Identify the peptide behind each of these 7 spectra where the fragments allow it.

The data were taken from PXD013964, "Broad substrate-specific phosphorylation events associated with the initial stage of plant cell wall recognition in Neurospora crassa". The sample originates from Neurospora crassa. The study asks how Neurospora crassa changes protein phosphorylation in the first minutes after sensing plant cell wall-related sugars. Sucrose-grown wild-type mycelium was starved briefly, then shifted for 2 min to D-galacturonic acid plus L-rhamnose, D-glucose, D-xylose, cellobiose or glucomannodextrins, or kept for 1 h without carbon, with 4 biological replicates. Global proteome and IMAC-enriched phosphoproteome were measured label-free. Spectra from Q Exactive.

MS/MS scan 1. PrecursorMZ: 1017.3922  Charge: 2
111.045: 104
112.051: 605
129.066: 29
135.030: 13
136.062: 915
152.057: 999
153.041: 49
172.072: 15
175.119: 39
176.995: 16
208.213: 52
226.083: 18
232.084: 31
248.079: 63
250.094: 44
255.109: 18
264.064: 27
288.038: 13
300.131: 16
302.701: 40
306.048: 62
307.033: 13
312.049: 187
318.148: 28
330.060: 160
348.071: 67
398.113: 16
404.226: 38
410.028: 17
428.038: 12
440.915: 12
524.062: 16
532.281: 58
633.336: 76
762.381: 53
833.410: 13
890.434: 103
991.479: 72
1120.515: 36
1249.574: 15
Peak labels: nothing assigned
Peptide: no peptide assigned

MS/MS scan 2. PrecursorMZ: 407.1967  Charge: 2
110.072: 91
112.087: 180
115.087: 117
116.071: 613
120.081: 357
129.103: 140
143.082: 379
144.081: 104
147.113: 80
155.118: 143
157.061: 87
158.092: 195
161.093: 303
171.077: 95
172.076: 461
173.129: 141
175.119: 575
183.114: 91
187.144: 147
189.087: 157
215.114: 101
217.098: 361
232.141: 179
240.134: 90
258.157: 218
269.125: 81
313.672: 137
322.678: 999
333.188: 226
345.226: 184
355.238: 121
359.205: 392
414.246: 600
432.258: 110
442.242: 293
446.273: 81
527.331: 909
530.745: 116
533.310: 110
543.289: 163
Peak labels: 175.12 -> y1 | 232.14 -> y2 | 345.23 -> y3 | 189.09 -> b2 | 158.09 -> y1-NH3 | 215.11 -> y2-NH3 | 414.25 -> y4-H3PO4 | 527.33 -> y5-H3PO4 | 171.08 -> b2-H2O | 161.09 -> a2 | 112.09 -> imm. R-NH3
Peptide: STLS[+79.9663]LGR
Posterior probability: 0.95
Other possibilities: n/a
Error: -0.6 ppm | Bond coverage: 4 of 6 | Order not shown by the fragments: S1-T2, L3-S4

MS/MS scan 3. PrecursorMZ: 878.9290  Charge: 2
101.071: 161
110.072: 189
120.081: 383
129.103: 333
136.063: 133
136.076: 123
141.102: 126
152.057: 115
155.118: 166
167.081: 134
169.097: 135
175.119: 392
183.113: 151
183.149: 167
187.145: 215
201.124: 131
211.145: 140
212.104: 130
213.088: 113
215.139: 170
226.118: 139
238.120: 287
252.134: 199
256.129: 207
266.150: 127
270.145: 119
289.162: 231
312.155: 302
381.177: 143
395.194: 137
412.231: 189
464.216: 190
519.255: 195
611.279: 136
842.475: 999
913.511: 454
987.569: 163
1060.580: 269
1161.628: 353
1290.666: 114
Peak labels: 175.12 -> y1 | 289.16 -> y2 | 519.26 -> y4 | 842.48 -> y7 | 913.51 -> y8 | 1060.58 -> y9 | 1161.63 -> y10 | 1290.67 -> y11 | 169.10 -> b2-H3PO4 | 256.13 -> b3-H3PO4 | 183.11 -> internal SL-H2O | 183.15 -> internal PL-CO | 187.15 -> internal LT-CO | 201.12 -> internal SL | 211.15 -> internal PL | 215.14 -> internal LT | 120.08 -> imm. F
Peptide: VS[+79.9663]SLETFAPLLTENR
Posterior probability: 0.75
Other possibilities: VSS[+79.9663]LETFAPLLTENR (prob. 0.25)

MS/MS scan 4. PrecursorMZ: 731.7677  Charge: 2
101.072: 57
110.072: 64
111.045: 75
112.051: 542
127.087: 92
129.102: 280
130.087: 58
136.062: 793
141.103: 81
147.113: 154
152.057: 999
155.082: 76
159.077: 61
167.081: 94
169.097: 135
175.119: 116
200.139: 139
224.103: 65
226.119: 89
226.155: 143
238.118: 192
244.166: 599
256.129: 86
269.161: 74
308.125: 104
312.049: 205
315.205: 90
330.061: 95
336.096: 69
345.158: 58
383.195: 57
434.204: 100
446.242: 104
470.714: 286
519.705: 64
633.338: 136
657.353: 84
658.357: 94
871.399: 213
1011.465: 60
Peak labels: nothing assigned
Peptide: no peptide assigned

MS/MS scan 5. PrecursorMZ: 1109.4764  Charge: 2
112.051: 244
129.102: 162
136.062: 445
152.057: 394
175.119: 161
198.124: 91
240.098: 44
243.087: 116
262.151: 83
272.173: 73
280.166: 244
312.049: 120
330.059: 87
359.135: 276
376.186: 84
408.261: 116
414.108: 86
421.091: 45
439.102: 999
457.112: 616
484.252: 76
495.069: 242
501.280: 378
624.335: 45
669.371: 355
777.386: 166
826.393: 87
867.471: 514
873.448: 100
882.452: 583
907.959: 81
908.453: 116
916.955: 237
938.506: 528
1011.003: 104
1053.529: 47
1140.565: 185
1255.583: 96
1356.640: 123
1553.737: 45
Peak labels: nothing assigned
Peptide: no peptide assigned

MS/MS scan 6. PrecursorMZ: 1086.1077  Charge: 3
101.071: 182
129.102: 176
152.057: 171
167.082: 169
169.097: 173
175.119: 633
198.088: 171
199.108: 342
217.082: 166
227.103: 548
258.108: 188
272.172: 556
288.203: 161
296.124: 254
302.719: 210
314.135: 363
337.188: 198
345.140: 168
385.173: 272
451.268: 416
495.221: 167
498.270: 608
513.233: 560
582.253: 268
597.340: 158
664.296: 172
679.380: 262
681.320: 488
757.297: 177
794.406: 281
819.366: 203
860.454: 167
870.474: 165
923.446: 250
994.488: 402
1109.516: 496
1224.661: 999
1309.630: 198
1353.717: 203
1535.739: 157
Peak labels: nothing assigned
Peptide: not identified

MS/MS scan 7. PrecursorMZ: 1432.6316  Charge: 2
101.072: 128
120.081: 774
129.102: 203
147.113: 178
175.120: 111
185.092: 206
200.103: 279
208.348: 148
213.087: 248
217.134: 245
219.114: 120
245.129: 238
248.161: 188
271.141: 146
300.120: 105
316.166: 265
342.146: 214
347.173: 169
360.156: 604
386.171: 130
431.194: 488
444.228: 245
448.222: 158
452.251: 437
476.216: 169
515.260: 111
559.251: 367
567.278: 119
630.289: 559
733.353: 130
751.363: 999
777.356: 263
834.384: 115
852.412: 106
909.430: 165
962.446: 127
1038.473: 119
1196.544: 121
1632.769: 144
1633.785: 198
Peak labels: nothing assigned
Peptide: no peptide assigned